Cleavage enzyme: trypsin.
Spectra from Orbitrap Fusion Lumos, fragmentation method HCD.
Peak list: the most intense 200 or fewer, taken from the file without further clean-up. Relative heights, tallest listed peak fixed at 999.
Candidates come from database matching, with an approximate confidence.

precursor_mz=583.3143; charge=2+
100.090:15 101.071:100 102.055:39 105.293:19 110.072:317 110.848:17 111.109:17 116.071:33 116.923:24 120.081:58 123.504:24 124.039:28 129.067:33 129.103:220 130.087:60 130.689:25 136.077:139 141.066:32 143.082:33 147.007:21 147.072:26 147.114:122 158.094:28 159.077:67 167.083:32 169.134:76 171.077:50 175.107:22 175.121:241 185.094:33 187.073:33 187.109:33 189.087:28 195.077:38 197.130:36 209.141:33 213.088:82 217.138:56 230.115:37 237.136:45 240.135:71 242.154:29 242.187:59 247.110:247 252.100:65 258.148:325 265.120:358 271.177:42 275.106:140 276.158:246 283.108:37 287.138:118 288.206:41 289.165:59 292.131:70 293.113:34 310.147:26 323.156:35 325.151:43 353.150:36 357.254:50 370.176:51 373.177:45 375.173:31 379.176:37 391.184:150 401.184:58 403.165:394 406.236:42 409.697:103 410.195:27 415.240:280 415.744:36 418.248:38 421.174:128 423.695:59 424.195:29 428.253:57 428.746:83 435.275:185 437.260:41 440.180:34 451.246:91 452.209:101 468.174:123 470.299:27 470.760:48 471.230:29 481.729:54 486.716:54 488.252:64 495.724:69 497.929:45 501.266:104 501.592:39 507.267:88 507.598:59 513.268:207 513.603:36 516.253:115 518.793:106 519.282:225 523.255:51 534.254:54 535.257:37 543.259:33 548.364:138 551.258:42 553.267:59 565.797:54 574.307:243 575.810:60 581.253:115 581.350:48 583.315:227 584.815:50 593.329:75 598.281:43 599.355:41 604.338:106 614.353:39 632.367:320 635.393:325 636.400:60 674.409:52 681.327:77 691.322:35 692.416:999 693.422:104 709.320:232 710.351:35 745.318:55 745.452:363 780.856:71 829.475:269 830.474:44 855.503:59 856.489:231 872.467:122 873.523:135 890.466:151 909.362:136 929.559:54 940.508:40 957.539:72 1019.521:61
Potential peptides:
#1 EYQLLKDEK (0.99)
Modifications: none
Elemental formula: C52H84N12O18
Error: +9.8 ppm
Observed mass: 1164.614 Da
Annotation: 147.114 y1, 276.158 y2, 391.184 y3, 519.282 y4, 632.367 y5, 745.452 y6, 437.260 y7++, 518.793 y8++, 293.113 b2, 421.174 b3, 890.466 b7, 1019.521 b8, 129.103 y1-H2O, 130.087 y1-NH3, 258.148 y2-H2O, 373.177 y3-H2O, 501.266 y4-H2O, 614.353 y5-H2O, 855.503 y7-H2O, 856.489 y7-NH3, 428.253 y7-H2O++, 428.746 y7-NH3++, 275.106 b2-H2O, 403.165 b3-H2O, 516.253 b4-H2O, 872.467 b7-H2O, 102.055 a1, 265.120 a2, 574.307 prec-H2O++, 583.315 prec++, 470.299 int(LLKD), 101.071 immonium Q, 136.077 immonium Y